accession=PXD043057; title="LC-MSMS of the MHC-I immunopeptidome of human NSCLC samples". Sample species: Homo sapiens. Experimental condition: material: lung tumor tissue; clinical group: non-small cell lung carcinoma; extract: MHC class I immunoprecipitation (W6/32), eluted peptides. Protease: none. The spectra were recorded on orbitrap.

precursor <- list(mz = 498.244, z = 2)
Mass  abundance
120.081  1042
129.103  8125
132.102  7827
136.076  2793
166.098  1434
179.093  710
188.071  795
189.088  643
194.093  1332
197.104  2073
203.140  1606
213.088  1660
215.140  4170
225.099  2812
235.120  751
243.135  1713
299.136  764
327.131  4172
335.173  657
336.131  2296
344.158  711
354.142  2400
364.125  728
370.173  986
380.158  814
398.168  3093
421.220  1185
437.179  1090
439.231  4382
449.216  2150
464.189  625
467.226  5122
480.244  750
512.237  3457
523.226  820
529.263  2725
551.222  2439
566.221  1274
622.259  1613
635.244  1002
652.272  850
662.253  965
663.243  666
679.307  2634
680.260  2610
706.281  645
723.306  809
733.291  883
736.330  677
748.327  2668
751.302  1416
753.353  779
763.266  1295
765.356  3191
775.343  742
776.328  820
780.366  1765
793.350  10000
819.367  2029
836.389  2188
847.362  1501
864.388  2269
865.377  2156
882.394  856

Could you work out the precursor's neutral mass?
Evaluating 2 × (m/z − 1.00728) gives 994.473 Da.

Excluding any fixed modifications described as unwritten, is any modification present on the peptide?
No modifications to list.

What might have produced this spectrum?
IESHPDNAL
Match probability: 99%

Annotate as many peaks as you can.
132.10 [y_1], 203.14 [y_2], 529.26 [y_5], 753.35 [y_7], 882.39 [y_8], 243.14 [b_2], 467.23 [b_4], 679.31 [b_6], 793.35 [b_7], 864.39 [b_8], 512.24 [y_5-NH3], 736.33 [y_7-NH3], 865.38 [y_8-NH3], 449.22 [b_4-H2O], 775.34 [b_7-H2O], 776.33 [b_7-NH3], 847.36 [b_8-NH3], 215.14 [a_2], 439.23 [a_4], 765.36 [a_7], 836.39 [a_8], 327.13 [int(PDN)], 336.13 [int(ESH-H2O)], 354.14 [int(ESH)], 398.17 [int(PDNA)], 437.18 [int(SHPD)], 464.19 [int(HPDN)]

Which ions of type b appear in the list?
b2, b4, b6, b7 and b8.

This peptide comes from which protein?
NEDD8-activating enzyme E1 regulatory subunit (NAE1, Q13564), residues 172 to 180.

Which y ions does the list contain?
y1, y2, y5, y7 and y8.